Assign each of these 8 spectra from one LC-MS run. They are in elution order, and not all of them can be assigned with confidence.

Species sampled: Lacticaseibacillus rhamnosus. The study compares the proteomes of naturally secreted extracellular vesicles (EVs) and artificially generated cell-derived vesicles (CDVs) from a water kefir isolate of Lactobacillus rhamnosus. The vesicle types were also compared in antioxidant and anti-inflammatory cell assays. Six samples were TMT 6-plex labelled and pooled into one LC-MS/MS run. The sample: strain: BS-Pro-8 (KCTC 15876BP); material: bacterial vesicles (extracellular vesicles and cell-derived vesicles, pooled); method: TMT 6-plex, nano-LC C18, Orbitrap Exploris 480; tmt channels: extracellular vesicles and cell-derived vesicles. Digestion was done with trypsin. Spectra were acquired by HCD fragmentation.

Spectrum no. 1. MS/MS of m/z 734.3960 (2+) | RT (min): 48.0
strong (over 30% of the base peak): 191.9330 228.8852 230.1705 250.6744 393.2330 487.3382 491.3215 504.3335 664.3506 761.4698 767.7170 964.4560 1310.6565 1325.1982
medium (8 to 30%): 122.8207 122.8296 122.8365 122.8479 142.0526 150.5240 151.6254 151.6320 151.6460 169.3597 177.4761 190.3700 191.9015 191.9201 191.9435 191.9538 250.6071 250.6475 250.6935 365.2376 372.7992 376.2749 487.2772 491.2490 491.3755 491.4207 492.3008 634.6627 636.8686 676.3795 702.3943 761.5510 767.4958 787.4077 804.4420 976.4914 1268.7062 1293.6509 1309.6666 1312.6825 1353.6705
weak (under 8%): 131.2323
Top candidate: (tmt)-YVGDQGN(deam)GAK(tmt) (very high)
Monoisotopic mass: 1466.7771 Da
Precursor mass error: +0.2 ppm
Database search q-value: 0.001
Annotation:
y3: 504.33
intact tag: 230.17
b1: 393.23
b7: 964.46
b4: 664.35
y6: 804.44
b2: 492.30
y8: 976.49
y1: 376.27
a1: 365.24
y6-NH3: 787.41
y5: 676.38

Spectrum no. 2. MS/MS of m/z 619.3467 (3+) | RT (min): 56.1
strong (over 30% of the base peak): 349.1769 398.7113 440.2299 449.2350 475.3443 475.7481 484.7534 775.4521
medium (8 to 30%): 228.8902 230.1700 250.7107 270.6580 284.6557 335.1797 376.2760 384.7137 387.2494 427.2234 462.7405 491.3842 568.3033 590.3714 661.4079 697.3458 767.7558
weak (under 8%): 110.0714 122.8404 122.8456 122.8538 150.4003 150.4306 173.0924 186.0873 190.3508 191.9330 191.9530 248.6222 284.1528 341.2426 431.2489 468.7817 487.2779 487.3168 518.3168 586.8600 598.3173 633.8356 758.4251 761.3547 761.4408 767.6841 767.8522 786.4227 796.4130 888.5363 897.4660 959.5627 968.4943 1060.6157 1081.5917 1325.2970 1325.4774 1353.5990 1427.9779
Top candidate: (tmt)-SNHEVTAINADVK(tmt) (very high)
Monoisotopic mass: 1855.0205 Da
Precursor mass error: -1.2 ppm
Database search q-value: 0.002
Protein match: FAD-dependent oxidoreductase (E6L36_12780, A0A508YYN2)
Location: 78-90
Annotation:
b6-H2O(2+): 440.23
b4(2+): 349.18
b7(2+): 484.75
y5: 775.45
b6(2+): 449.24
y2: 475.34
b7-H2O(2+): 475.75
b5(2+): 398.71
b3(2+): 284.66
y1: 376.28
y3: 590.37
y4: 661.41
b3: 568.30
intact tag: 230.17
b4: 697.35
y6: 888.54
y5-NH3: 758.43
immonium H: 110.07
b7: 968.49
b9(2+): 598.32
b2: 431.25
b5: 796.41
internal-NA: 186.09
b6: 897.47
b8: 1081.59
y8: 1060.62
b10(2+): 633.84
internal-TA: 173.09

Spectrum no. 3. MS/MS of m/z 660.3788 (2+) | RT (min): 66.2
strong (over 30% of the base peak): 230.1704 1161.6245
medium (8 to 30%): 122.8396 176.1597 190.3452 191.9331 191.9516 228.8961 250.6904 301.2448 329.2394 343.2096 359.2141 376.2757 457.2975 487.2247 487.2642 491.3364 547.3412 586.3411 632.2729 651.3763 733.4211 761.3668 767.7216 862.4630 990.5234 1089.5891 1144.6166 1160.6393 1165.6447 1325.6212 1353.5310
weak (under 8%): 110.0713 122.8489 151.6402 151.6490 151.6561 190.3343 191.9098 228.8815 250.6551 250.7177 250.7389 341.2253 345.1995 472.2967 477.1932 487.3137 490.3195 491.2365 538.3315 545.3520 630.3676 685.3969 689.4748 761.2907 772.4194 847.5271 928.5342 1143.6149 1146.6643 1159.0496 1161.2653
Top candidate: (tmt)-VQEWGNK(tmt) with an M+1 precursor (very high)
Monoisotopic mass: 1317.7447 Da
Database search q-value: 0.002
Annotation:
intact tag: 230.17
b1: 329.24
a1: 301.24
y1: 376.28
y6: 990.52
y4: 733.42
b3: 586.34
b2: 457.30
y3: 547.34
y5: 862.46
y2: 490.32
b4: 772.42

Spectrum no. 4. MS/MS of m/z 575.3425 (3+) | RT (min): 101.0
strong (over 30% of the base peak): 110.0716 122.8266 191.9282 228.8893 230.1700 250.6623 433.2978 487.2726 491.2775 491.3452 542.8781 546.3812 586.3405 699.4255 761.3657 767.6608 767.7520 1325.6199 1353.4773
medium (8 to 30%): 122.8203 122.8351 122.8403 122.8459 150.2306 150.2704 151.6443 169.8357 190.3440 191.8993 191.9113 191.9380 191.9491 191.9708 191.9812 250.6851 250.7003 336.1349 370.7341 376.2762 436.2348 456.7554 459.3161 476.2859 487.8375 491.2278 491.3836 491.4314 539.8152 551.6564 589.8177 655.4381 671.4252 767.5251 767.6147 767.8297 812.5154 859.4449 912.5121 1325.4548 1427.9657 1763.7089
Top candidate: (tmt)-EINLIGN(deam)GHIGK(tmt) (high)
Monoisotopic mass: 1723.0034 Da
Precursor mass error: +1.3 ppm
Protein match: DNA-directed RNA polymerase subunit beta (rpoB, A0AAQ2MYH5)
Location: 365-376
Annotation:
y2: 433.30
y3: 546.38
immonium H: 110.07
intact tag: 230.17
b3: 586.34
b4: 699.43
a4: 671.43
b9(2+): 589.82
b5: 812.52
y1: 376.28
y5(2+): 370.73
y7: 912.51
y7(2+): 456.76

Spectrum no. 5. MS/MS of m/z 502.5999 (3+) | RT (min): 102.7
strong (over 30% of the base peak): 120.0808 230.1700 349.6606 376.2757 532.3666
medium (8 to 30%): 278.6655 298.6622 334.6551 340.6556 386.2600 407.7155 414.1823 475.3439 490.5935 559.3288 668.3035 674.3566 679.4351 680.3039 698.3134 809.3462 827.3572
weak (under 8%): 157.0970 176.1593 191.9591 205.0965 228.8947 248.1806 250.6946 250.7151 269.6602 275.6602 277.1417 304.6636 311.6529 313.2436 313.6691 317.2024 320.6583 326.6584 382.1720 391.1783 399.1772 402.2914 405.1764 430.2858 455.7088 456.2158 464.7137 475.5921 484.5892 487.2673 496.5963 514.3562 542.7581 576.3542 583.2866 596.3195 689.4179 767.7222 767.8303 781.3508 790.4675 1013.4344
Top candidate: (tmt)-SIEDEFGVK(tmt) + an aluminium ion in place of three protons (+23.958 Da) (site open) (high)
Protein match: Large ribosomal subunit protein bL12 (rplL, A0A2A5L7S3)
Location: 26-34
Annotation:
y1: 376.28
immonium F: 120.08
y3: 532.37
intact tag: 230.17
y2: 475.34
b4: 698.31
b5: 827.36
y4: 679.44
b5-H2O: 809.35
b4-H2O: 680.30
b3: 559.33
b2: 430.29
internal-FG: 205.10
y5-H2O: 790.47
b7-H2O: 1013.43
y3-H2O: 514.36
b1: 317.20
internal-GV: 157.10
a2: 402.29
parent-H2O(3+): 496.60

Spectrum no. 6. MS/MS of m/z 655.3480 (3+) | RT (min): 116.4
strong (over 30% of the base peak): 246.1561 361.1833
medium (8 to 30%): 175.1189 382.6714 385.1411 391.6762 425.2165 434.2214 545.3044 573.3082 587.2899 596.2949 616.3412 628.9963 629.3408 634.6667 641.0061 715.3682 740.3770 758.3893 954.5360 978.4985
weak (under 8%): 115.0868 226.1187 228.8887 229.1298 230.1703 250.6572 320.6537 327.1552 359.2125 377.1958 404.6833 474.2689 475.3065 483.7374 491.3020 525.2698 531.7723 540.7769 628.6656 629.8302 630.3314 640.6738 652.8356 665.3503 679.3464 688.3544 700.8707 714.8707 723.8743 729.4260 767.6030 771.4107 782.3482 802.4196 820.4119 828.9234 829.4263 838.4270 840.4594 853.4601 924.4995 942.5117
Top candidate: unassigned

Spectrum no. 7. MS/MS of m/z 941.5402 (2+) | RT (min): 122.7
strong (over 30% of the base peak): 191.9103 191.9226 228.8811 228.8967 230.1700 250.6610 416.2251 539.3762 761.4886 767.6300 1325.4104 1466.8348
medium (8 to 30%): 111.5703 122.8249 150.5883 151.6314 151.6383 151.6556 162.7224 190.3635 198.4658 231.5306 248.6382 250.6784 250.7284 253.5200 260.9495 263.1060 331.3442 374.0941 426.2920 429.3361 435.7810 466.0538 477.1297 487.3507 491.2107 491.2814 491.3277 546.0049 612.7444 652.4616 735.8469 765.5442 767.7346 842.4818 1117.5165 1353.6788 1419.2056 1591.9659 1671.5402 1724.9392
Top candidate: (tmt)-PVILIGGGTGSIGDPSGR (moderate)
Annotation:
y4: 416.23
intact tag: 230.17
b3: 539.38
b14: 1466.83
b4: 652.46
b2: 426.29
b5: 765.54
y13: 1117.52

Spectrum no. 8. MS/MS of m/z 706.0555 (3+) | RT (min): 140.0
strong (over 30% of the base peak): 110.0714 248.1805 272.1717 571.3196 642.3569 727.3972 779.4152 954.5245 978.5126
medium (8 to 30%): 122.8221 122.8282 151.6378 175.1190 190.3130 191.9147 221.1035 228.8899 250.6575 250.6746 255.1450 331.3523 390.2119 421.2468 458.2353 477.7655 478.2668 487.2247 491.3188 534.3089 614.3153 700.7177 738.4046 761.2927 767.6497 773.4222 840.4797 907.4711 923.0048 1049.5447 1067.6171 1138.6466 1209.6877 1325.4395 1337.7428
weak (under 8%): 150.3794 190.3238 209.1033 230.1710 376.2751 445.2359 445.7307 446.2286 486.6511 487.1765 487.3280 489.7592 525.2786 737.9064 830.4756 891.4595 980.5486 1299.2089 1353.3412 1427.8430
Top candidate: (tmt)-Q(-nh3)WSLLNLAAQHALGEPR (moderate)
Annotation:
y2: 272.17
b6: 954.52
y6: 642.36
immonium H: 110.07
y7: 779.42
b4: 727.40
y9: 978.51
y5: 571.32
b5: 840.48
y4: 458.24
b7: 1067.62
b10: 1337.74
b9: 1209.69
y7(2+): 390.21
y2-NH3: 255.15
b8: 1138.65
y8: 907.47
b12(2+): 773.42
b15(2+): 923.00
y1: 175.12
y10: 1049.54
b3: 614.32
intact tag: 230.17
y9(2+): 489.76
internal-HA: 209.10
y10(2+): 525.28
b11(2+): 737.91
y8-NH3(2+): 445.73
y8-H2O(2+): 445.24